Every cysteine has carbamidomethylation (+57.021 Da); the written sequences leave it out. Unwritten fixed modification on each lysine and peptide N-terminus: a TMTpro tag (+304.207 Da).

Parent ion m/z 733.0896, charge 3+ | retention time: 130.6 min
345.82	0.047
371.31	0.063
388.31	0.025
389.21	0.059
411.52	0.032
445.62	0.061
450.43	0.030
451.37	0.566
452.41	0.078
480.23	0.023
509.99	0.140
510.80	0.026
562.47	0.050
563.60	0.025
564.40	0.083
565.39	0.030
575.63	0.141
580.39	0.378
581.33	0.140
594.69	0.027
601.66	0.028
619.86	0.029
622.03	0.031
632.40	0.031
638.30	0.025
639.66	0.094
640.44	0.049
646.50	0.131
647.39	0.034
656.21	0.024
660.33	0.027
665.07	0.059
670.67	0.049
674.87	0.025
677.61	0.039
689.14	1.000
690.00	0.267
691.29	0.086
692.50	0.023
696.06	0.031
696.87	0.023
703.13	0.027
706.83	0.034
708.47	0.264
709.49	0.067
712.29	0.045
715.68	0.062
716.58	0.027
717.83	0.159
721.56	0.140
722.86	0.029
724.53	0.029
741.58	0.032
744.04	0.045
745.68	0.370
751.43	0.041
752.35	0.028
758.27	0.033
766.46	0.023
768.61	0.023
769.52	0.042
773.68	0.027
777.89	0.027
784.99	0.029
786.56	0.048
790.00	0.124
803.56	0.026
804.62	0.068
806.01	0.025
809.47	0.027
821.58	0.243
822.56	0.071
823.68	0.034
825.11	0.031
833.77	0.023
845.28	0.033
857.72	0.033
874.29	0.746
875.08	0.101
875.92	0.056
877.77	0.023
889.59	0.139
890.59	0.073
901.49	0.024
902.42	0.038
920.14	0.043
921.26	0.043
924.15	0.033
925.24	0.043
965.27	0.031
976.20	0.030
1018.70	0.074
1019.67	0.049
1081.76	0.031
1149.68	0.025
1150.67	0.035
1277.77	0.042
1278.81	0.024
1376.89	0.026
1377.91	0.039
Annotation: [(451.37, "y1"), (580.39, "y2"), (708.47, "y3"), (821.58, "y4"), (646.50, "b3"), (1018.70, "b7"), (509.99, "b7^2"), (1149.68, "b8"), (575.63, "b8^2"), (1277.77, "b9"), (639.66, "b9^2"), (689.14, "b10^2"), (745.68, "b11^2"), (874.29, "b13^2"), (803.56, "y4-18"), (889.59, "b6 or y13^2"), (452.41, "y1 M+1"), (581.33, "y2 M+1"), (647.39, "b3 M+1"), (709.49, "y3 M+1"), (822.56, "y4 M+1"), (1019.67, "b7 M+1"), (1278.81, "b9 M+1")]
Rank 1: DIISGVEMQVLQEK, firm, 99%
PTMs: only the fixed ones
Molecular formula: C84[13C]14H167N19[15N]4O30S
Calculated monoisotopic mass: 2196.2321 Da
Precursor error: +6.8 ppm
Bonds covered: 8 of 13
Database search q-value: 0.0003
Source protein: Valine--tRNA ligase, mitochondrial (VARS2, Q5ST30)
Location: 671-684
Precursor neutral mass: 2196.247 Da
Residues the ladder does not order: D1-I3, S4-E7

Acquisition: The analysed material came from Homo sapiens. The study maps protein targets of stereochemically defined, alkyne-tagged tryptoline acrylamide electrophiles (stereoprobes) in human cancer cells. It combines protein-directed and cysteine-directed activity-based protein profiling of compound-treated cells. Each run appears to combine several compound treatments in one multiplexed sample. Recorded for this sample: strain: Ramos; material: cells. Proteins were cut into peptides with trypsin. Ions fragmented via CID. Fragment masses are of low resolution, good to about 0.5 m/z.